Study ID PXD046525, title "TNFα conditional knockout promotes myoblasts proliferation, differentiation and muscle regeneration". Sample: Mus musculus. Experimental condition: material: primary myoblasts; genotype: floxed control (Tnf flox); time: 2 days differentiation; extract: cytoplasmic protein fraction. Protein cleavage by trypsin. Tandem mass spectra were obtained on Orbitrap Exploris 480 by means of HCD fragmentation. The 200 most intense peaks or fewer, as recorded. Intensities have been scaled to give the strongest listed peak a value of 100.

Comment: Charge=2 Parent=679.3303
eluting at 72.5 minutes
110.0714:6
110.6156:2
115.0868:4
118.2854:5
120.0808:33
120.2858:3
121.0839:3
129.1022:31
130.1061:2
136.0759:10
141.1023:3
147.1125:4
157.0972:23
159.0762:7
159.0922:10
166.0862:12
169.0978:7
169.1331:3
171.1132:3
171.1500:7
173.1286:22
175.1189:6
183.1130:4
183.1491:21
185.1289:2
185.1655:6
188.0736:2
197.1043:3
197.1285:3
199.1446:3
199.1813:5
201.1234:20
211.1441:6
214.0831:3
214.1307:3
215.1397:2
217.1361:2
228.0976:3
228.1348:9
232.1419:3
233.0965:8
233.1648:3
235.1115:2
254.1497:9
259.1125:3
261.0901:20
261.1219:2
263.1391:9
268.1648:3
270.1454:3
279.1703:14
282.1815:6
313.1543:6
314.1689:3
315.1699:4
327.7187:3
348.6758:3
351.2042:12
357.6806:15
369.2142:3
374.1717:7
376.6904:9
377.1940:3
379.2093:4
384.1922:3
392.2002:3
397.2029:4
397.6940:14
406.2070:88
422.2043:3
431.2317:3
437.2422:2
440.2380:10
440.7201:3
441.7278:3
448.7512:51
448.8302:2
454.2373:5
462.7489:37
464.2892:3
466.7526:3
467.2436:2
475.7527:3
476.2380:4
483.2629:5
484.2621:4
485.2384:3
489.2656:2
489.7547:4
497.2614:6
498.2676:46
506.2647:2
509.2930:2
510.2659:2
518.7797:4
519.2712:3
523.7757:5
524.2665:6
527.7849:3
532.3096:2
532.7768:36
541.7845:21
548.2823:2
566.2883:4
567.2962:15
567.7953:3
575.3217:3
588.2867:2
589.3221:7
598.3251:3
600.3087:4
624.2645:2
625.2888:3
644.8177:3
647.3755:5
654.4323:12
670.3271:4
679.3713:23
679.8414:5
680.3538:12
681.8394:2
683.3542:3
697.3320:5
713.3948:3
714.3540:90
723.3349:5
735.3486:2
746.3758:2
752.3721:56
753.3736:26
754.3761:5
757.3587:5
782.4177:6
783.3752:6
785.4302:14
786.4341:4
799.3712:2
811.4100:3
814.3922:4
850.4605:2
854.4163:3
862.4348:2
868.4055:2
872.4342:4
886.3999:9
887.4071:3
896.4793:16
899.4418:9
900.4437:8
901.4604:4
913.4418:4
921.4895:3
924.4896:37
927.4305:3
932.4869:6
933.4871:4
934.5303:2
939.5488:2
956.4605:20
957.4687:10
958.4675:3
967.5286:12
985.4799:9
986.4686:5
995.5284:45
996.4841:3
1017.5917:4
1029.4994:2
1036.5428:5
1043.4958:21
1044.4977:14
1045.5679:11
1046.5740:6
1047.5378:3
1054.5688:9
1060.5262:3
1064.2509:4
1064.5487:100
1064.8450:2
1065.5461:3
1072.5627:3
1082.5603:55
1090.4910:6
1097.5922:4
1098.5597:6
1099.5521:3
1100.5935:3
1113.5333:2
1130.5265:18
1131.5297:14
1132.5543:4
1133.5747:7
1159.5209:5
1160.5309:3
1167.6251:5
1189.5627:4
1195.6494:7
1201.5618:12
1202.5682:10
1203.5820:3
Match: GVASSGFPFEFGR
Confidence: very strong, 99%
Other possibilities: -
PTMs: none
Chemical formula: C63H88N16O18
Calculated monoisotopic mass: 1356.6463 Da
Bond coverage: 9 of 12
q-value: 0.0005
Source protein: TBC1 domain family member 2B (Tbc1d2b, Q3U0J8)
Location: 283-295
Protein's organism: Mus musculus
Observed mass: 1356.646 Da
Stretches of unproven order: G1-V2, P8-E10
Peaks accounted for:
F immonium	120.0808
F immonium 13C	121.0839
a2	129.1022
a2 13C	130.1061
b2	157.0972
y1	175.1189
y2-H2O	214.1307
b3	228.1348
y2	232.1419
b4	315.1699
y6^2+	376.6904
y6^2+ 13C	377.1940
y3	379.2093
b5-H2O	384.1922
parent-H2O^2+	670.3271
y6-NH3	735.3486
y6	752.3721
y6 13C	753.3736
y6 13C2	754.3761
y7	899.4418
y7 13C	900.4437
y8	956.4605
y8 13C	957.4687
y8 13C2	958.4675
y9	1043.4958
y9 13C	1044.4977
y10	1130.5265
y10 13C	1131.5297
y11	1201.5618
y11 13C	1202.5682
y11 13C2	1203.5820